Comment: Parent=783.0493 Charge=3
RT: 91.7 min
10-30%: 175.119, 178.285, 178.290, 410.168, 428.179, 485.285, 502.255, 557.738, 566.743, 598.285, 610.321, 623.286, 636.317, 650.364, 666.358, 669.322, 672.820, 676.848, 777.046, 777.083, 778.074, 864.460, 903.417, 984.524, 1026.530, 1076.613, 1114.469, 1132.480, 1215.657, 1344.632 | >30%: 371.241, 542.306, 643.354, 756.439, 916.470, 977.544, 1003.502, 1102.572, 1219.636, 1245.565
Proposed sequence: DGPSAGIAMC(+57.02)TALVSC(+57.02)LTGNPVR [0.99]
Formula: C96H163N29O33S3
Calculated mass: 2346.1130 Da
Cleavages seen: 13 of 22
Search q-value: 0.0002
Source protein: Lon protease (lon, P0A9M0)
Position in protein: 676-698
Taxon: Escherichia coli
Assignments: 175.119 [y1+ +R], 371.241 [y3+ +PV], 485.285 [y4+ +N], 542.306 [y5+ +G], 643.354 [y6+ +T], 756.439 [y7+ +L], 916.470 [y8+ +C(+57.02)], 1003.502 [y9+ +S], 502.255 [y9++], 1102.572 [y10+ +V], 1215.657 [y11+ +L], 428.179 [b5+], 598.285 [b7+ +GI], 669.322 [b8+ +A], 1132.480 [b12+], 1245.565 [b13+ +L], 1344.632 [b14+ +V], 410.168 [b5-H2O+], 1114.469 [b12-H2O+], 777.046 [precursor-H2O+++]

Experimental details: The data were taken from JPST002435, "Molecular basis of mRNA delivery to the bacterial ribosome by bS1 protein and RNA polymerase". Organism(s): Escherichia coli. The study examines how the 30S ribosomal subunit is recruited to mRNAs by ribosomal protein bS1 and RNA polymerase, combining cryo-EM, single-molecule fluorescence and whole-cell cross-linking mass spectrometry. These runs are peptide size-exclusion fractions of one cross-linked E. coli sample enriched by RNA polymerase (RpoB) pull-down, each injected once or twice. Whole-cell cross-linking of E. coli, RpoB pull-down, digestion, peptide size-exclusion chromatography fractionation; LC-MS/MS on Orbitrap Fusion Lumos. Conditions of this sample: fraction: peptide SEC fraction 8. Proteins were subjected to digestion with trypsin. Mass spectrometer Orbitrap Fusion Lumos, fragmentation HCD.